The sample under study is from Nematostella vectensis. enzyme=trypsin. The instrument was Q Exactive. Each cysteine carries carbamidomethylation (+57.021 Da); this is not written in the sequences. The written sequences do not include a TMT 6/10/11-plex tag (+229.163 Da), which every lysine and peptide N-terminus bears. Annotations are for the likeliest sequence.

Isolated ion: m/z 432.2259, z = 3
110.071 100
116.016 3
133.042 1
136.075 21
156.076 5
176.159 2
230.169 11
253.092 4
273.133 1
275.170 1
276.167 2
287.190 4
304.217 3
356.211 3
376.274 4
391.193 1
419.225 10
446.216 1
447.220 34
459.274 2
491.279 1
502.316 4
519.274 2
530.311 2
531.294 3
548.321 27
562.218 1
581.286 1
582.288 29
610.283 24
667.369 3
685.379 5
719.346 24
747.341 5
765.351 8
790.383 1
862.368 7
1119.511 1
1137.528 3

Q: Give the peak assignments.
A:
376.274 y(1)
548.321 y(3)
685.379 y(4)
287.190 b(1)
447.220 b(2)
610.283 b(3)
747.341 b(4)
862.368 b(5)
530.311 y(3)-H2O
531.294 y(3)-NH3
667.369 y(4)-H2O
419.225 a(2)
582.288 a(3)
719.346 a(4)
253.092 internal-HN(deam)
110.071 Imm-H
133.042 Imm-C(cam)
136.075 Imm-Y
230.169 whole tag

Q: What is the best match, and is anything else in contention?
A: GCYHN(deam)GK - 0.99

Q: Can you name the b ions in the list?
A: b1, b2, b3, b4 and b5.

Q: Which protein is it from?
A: Uncharacterized protein (NEMVEDRAFT_v1g214960, A7SNH9), residues 250 to 256.

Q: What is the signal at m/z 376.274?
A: The annotation at m/z 376.274 is y(1), which stands for the last residue (K), charge 1+.